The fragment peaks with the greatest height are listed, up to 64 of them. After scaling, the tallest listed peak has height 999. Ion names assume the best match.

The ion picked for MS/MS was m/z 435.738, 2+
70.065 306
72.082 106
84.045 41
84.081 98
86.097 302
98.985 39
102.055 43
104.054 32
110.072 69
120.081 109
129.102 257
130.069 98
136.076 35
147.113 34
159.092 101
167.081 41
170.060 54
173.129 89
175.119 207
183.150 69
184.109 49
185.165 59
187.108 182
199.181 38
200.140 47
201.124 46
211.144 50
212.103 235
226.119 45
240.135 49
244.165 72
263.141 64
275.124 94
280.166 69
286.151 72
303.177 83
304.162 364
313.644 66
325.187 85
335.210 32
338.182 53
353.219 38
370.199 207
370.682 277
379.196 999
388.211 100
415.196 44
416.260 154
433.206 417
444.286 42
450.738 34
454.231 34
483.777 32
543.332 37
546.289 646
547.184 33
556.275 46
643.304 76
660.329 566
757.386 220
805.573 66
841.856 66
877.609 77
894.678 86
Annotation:
m/z 175.119: y1
m/z 304.162: y2
m/z 433.206: y3
m/z 546.289: y4
m/z 660.329: y5
m/z 757.386: y6
m/z 379.196: y6(2+)
m/z 211.144: b2
m/z 325.187: b3
m/z 286.151: y2-H2O
m/z 415.196: y3-H2O
m/z 643.304: y5-NH3
m/z 370.682: y6-NH3(2+)
m/z 183.150: a2
m/z 184.109: int PN-CO
m/z 212.103: int PN
m/z 454.231: int PNIE
m/z 70.065: imm(P)
m/z 84.045: imm(E-H2O)
m/z 86.097: imm(L/I)
m/z 102.055: imm(E)
Candidate: LPNIEER (99%)
Mods: none | Elemental formula: C37H63N11O13 | Theoretical neutral mass: 869.4607 Da | Explained intensity: 62% | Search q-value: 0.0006 | Protein: Collagen alpha-3(VI) chain (Col6a3, E9PWQ3) | Residues: 1599-1605 | Measured neutral mass: 869.461 Da | Residues the ladder does not order: none

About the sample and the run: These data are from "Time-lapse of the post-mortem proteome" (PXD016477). Biological source: Mus musculus. Proteins were digested with trypsin. Instrument: Q Exactive.